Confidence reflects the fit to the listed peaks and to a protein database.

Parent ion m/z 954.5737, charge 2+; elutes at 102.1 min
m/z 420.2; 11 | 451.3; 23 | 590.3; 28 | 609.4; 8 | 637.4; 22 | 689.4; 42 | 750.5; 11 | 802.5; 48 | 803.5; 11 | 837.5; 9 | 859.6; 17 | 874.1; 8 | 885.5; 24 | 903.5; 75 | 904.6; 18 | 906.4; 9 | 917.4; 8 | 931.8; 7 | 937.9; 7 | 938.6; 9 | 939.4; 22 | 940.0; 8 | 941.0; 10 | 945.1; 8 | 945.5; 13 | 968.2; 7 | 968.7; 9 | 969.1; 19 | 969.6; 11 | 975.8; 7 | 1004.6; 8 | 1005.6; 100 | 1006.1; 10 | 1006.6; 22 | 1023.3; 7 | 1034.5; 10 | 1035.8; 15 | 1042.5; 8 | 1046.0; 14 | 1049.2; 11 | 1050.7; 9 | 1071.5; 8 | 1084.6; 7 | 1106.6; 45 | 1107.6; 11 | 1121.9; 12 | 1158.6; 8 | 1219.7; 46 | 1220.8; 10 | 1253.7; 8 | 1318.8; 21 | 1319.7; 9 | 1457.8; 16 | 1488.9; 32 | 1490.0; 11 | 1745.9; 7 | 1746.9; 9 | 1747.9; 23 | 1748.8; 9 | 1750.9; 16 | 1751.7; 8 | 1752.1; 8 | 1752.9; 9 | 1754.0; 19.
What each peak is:
m/z 451.3: y1+ +K[+304.2071]
m/z 637.4: y2+ +W
m/z 750.5: y3+ +L
m/z 837.5: y4+ +S
m/z 1005.6: y6+ +PA
m/z 1106.6: y7+ +T
m/z 1219.7: y8+ +L
m/z 1318.8: y9+ +V
m/z 1488.9: y11+ +GL
m/z 420.2: b1+ +[+304.2071]-D
m/z 590.3: b3+ +GL
m/z 689.4: b4+ +V
m/z 802.5: b5+ +L
m/z 903.5: b6+ +T
m/z 1071.5: b8+ +PA
m/z 1158.6: b9+ +S
m/z 1457.8: b11+ +LW
m/z 885.5: b6-H2O+
m/z 1253.7: b10-H2O+
m/z 945.5: precursor-H2O++
m/z 803.5: b5+ 13C
m/z 904.6: b6+ 13C
m/z 1107.6: y7+ 13C
m/z 1220.8: y8+ 13C
m/z 1319.7: y9+ 13C
m/z 1490.0: y11+ 13C
Best candidate: [+304.2071]-DGLVLTPASLWK[+304.2071]
Confidence: firm
Mods: a TMTpro tag on the N-terminus and a TMTpro tag on K12
Molecular formula: C77[13C]14H148N16[15N]4O23
Calculated mass: 1907.1377 Da
Explained intensity: 61%
Backbone bonds with an ion: 9 of 11
Precursor neutral mass: 1907.133 Da
Order taken from the database: G2-L3, P7-A8

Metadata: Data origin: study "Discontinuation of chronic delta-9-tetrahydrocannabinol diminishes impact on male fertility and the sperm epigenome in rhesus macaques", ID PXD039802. The sample derives from Macaca mulatta. Sample details: run type: fraction series; material: seminal fluid; mixed conditions: pre-THC, moderate THC, heavy THC and post-discontinuation samples plus pooled reference. The sample was digested using trypsin. The mass spectrometer was Orbitrap Fusion. Fragment tolerance: 0.5 m/z.